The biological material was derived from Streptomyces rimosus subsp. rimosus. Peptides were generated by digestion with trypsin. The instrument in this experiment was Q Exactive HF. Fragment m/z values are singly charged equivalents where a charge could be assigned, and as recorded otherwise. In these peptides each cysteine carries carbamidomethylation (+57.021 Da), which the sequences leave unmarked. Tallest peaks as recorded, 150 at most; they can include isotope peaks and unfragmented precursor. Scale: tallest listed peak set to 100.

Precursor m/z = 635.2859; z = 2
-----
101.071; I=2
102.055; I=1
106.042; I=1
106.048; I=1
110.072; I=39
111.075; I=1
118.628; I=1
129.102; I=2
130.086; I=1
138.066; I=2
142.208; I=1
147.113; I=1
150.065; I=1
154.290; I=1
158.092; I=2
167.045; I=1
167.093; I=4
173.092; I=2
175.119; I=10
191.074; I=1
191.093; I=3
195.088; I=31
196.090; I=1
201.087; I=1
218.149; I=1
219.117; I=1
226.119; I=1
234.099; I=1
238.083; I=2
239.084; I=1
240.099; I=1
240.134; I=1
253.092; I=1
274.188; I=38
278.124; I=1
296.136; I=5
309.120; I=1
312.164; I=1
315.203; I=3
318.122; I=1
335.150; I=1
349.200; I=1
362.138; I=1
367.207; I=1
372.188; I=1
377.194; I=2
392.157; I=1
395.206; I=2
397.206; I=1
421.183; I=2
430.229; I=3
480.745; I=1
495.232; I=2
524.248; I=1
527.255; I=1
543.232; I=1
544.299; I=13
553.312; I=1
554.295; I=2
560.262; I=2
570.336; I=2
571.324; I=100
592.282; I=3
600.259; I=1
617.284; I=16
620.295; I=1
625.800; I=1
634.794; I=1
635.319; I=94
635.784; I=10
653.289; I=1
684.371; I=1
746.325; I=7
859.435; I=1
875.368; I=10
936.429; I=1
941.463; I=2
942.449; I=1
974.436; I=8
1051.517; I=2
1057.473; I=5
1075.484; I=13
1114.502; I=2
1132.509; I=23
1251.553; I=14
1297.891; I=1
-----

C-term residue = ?
R (arginine).

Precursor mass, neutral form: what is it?
1268.557 Da, found by subtracting 1.00728 from the m/z and multiplying the difference by 2.

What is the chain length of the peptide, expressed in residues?
Residues: 11.

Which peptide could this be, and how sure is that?
HGTVEEGPQCR (confident, 99%)

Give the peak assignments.
175.119 → y1
335.150 → y2
560.262 → y4
617.284 → y5
746.325 → y6
875.368 → y7
974.436 → y8
1075.484 → y9
1132.509 → y10
195.088 → b2
296.136 → b3
395.206 → b4
524.248 → b5
653.289 → b6
158.092 → y1-17
318.122 → y2-17
543.232 → y4-17
600.259 → y5-17
1057.473 → y9-18
1114.502 → y10-18
278.124 → b3-18
377.194 → b4-18
167.093 → a2
367.207 → a4
226.119 → internal PQ
101.071 → Imm-Q
102.055 → Imm-E
110.072 → Imm-H
111.075 → Imm-H isotope
196.090 → b2 isotope

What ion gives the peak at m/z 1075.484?
m/z 1075.484 is assigned as y9, that is, the last 9 residues (TVEEGPQCR), charge 1+.

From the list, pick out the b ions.
b2, b3, b4, b5 and b6.

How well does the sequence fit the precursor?
The expected m/z is 635.2857, making the error +0.4 ppm.

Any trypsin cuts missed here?
No missed cleavages.